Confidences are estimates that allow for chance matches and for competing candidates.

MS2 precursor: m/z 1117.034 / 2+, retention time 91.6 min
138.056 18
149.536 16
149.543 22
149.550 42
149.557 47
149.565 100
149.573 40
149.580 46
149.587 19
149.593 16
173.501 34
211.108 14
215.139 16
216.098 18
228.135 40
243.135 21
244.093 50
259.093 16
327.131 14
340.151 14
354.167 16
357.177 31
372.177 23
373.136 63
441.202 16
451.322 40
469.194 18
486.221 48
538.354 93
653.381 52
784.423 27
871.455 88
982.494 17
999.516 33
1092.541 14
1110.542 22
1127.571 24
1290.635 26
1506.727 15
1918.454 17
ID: INEELESQYQQSMDSK[TMTpro]
ID confidence: 0.99
PTMs: a TMTpro tag on K16 | Calculated monoisotopic mass: 2232.0541 Da | Explained intensity: 63% | Bonds covered: 11 of 15 | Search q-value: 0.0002 | Order taken from the database: I1-N2, L5-Q8
Assignments:
| m/z | ion |
|---|---|
| 451.322 | y1 |
| 538.354 | y2 |
| 653.381 | y3 |
| 784.423 | y4 |
| 871.455 | y5 |
| 999.516 | y6 |
| 1127.571 | y7 |
| 1290.635 | y8 |
| 228.135 | b2 |
| 357.177 | b3 |
| 486.221 | b4 |
| 982.494 | y6-NH3 |
| 1110.542 | y7-NH3 |
| 211.108 | b2-NH3 |
| 340.151 | b3-NH3 |
| 469.194 | b4-NH3 |
| 215.139 | int. EL-CO |
| 216.098 | int. SQ |
| 243.135 | int. EL |
| 244.093 | int. NE |
| 259.093 | int. EE |
| 354.167 | int. EEL-H2O |
| 372.177 | int. EEL |
| 373.136 | int. NEE |

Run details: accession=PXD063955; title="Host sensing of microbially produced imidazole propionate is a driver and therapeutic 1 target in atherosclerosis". Sample: Mus musculus. The proteins underwent trypsin digestion. Instrument used: Orbitrap Fusion. Fragmentation used: HCD.